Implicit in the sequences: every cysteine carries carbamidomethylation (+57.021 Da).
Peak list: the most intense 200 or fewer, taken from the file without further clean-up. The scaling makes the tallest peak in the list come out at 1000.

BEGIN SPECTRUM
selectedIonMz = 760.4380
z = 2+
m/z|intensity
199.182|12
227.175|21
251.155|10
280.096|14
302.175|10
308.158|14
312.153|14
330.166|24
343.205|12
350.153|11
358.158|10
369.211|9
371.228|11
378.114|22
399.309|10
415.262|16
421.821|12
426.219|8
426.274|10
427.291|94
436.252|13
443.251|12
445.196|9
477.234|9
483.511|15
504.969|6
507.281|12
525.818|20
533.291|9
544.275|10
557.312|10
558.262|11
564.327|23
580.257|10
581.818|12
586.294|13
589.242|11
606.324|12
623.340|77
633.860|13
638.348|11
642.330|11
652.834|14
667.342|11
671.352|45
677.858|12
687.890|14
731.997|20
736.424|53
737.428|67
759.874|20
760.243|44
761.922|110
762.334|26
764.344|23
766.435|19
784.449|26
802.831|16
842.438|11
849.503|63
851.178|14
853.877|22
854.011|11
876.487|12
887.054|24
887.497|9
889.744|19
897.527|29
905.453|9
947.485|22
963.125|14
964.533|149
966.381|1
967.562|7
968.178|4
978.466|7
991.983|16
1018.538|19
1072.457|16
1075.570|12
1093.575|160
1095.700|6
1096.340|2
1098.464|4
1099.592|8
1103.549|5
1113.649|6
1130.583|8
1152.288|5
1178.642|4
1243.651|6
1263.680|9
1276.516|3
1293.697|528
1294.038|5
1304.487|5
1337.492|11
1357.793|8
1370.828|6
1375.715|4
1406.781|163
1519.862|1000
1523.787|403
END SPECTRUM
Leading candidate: ILK(lac)EDILSFLEK 0.75
Observed mass: 1518.861 Da
Peak assignments: y_5 at 623.340; y_6 at 736.424; y_7 at 849.503; y_8 at 964.533; y_9 at 1093.575; y_10 at 1293.697; y_11 at 1406.781; b_2 at 227.175; b_3 at 427.291; b_5 at 671.352; b_6 at 784.449; b_7 at 897.527; y_3-18 at 371.228; y_9-18 at 1075.570; y_10-18^2+ at 638.348; b_6-18 at 766.435; b_9-18^2+ at 557.312; a_2 at 199.182; precursor at 1519.862; int(K(lac)E-18) at 312.153; int(K(lac)E) at 330.166; int(EDI) at 358.158; int(LK(lac)E) at 443.251; int(SFLE) at 477.234

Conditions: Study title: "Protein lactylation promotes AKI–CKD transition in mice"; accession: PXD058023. The sample was taken from Mus musculus. Experimental condition: material: kidney. Proteins were subjected to digestion with trypsin. The measurements were made on timsTOF Pro. Fragment peaks have been charge-reduced to 1+ wherever their charge could be determined.